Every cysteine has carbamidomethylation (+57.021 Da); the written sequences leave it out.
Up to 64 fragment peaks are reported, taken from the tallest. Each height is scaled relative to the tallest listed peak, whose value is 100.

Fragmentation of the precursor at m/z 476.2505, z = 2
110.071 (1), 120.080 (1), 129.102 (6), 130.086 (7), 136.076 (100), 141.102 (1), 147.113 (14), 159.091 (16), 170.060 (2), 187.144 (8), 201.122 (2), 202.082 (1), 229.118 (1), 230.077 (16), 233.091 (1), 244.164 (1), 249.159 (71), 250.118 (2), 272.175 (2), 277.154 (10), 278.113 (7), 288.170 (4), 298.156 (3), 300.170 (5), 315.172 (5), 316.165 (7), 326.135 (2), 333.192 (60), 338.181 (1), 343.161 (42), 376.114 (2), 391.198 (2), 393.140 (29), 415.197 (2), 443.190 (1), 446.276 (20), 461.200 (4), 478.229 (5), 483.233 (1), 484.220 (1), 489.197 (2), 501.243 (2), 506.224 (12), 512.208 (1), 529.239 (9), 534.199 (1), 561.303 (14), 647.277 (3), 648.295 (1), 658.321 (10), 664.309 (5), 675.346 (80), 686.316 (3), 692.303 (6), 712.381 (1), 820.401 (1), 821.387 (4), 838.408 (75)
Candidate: LYNDLWK - almost certain, 99%
Modifications: none; Formula: C46H66N10O12; Calculated monoisotopic mass: 950.4862 Da; Share of listed intensity explained: 91%; Precursor neutral mass: 950.486 Da; Order taken from the database: none
Explained peaks: 129.102: y1-18, 130.086: y1-17, 136.076: Imm-Y, 147.113: y1, 159.091: Imm-W, 201.122: int. DL-28, 202.082: int. ND-28, 229.118: int. DL, 230.077: int. ND, 249.159: a2, 250.118: int. YN-28, 272.175: int. LW-28, 277.154: b2, 278.113: int. YN, 300.170: int. LW, 316.165: y2-17, 333.192: y2, 343.161: int. NDL, 391.198: b3, 393.140: int. YND, 415.197: int. DLW, 446.276: y3, 478.229: a4, 489.197: b4-17, 506.224: b4, 529.239: int. NDLW, 561.303: y4, 658.321: y5-17, 675.346: y5, 820.401: y6-18, 821.387: y6-17, 838.408: y6

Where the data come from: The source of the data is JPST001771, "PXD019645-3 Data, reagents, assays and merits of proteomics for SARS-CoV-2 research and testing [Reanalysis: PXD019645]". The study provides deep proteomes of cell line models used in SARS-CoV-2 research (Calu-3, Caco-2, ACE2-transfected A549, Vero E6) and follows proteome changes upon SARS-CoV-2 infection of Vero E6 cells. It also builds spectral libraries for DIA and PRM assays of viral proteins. Sample conditions: material: cells. Protein cleavage by trypsin. Instrument | Orbitrap Fusion Lumos.